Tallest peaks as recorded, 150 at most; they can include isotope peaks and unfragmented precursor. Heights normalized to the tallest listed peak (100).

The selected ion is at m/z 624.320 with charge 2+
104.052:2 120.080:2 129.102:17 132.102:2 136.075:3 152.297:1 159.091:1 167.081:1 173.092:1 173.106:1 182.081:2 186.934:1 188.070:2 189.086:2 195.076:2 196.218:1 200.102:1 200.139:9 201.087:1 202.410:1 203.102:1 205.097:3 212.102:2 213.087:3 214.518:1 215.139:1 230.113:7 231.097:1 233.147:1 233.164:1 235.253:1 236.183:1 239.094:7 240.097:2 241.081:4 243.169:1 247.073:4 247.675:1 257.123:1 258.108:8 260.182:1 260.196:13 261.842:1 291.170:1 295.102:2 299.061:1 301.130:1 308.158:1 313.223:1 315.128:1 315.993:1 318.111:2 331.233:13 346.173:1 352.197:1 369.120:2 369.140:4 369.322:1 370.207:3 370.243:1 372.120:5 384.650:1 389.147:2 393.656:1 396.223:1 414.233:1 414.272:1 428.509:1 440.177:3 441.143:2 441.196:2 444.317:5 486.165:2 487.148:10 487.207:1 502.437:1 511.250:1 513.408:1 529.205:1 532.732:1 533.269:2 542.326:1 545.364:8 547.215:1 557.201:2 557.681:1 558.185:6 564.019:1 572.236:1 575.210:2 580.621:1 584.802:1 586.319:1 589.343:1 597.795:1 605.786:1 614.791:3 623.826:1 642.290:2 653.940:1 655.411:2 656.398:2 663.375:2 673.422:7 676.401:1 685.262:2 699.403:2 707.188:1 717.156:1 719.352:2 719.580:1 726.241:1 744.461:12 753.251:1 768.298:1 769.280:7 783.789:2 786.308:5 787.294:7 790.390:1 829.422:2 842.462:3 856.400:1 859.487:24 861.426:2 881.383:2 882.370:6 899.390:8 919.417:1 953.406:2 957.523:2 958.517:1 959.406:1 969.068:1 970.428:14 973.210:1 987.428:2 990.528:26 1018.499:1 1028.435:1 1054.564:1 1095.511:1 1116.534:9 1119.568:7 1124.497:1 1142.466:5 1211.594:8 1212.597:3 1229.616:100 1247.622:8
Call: QEMDAQTIAKL
Certainty: confident, 99%
Mods: none
Molecular formula: C52H90N14O19S
Calculated mass: 1246.6227 Da
Intensity explained: 46%
Bonds covered: 10 of 10
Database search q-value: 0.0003
Taxon: Homo sapiens
Residues the ladder does not order: none
Interpreted peaks: M immonium = 104.052, y1 = 132.102, internal AQ = 200.102, internal AK = 200.139, internal TI = 215.139, a2 = 230.113, b2-NH3 = 241.081, y2-NH3 = 243.169, internal MD = 247.073, b2 = 258.108, y2 = 260.196, y3-H2O = 313.223, internal DAQ = 315.128, internal MDA = 318.111, y3 = 331.233, b3-NH3 = 372.120, b3 = 389.147, internal AQTI = 414.233, internal TIAK = 414.272, y4 = 444.317, b4-H2O = 486.165, b4-NH3 = 487.148, y5 = 545.364, a5 = 547.215, b5-H2O = 557.201, b5-NH3 = 558.185, b5 = 575.210, y6-H2O = 655.411, y6-NH3 = 656.398, y6 = 673.422, b6-H2O = 685.262, y7 = 744.461, b7-H2O = 786.308, b7-NH3 = 787.294, y8-NH3 = 842.462, y8 = 859.487, b8-H2O = 899.390, b9-H2O = 970.428, y9 = 990.528, b10 = 1116.534, y10 = 1119.568, prec = 1247.622

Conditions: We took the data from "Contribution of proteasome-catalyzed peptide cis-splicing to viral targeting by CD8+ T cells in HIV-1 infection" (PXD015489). Sample from Homo sapiens. Experimental condition: strain: C8166; material: T cell line cells; treatment: HIV-1 IIIB infection; extract: HLA class I-bound peptides (W6/32 immunoprecipitation). The peptides under study were measured in the absence of a protease digestion step. For these measurements the instrument was Orbitrap Fusion Lumos.